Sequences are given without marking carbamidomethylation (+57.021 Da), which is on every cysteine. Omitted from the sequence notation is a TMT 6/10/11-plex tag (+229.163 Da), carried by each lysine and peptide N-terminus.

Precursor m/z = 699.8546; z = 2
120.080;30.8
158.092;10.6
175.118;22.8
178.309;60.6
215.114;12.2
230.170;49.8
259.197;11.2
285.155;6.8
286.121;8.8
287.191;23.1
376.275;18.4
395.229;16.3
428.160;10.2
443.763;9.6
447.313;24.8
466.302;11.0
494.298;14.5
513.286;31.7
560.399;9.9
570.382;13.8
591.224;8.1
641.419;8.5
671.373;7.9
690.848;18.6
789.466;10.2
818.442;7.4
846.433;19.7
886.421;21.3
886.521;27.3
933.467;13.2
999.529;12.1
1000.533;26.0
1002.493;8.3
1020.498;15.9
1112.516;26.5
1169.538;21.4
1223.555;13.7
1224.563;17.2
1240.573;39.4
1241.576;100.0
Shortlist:
1. GPEWFSSFGR (confidence 99%)
Precursor mass error: +1.1 ppm
Cleavages seen: 6 of 9
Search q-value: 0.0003
Fragment annotation:
- 175.118: y1
- 886.421: y7
- 1112.516: y9
- 287.191: b1
- 513.286: b3
- 846.433: b5
- 933.467: b6
- 1020.498: b7
- 158.092: y1-NH3
- 215.114: y2-NH3
- 1002.493: b7-H2O
- 259.197: a1
- 818.442: a5
- 690.848: prec-H2O++
- 120.080: immonium F
- 230.170: whole tag

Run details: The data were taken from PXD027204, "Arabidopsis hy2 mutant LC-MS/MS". This sample is of Arabidopsis thaliana origin. Conditions of this sample: strain: Col-4; material: seedlings; genotype: wild type; medium: half-strength Murashige and Skoog, 1% sucrose, agar; fraction: 5. Peptides were produced with trypsin as the protease. Instrument used: Orbitrap Fusion Lumos. Fragmentation used: HCD.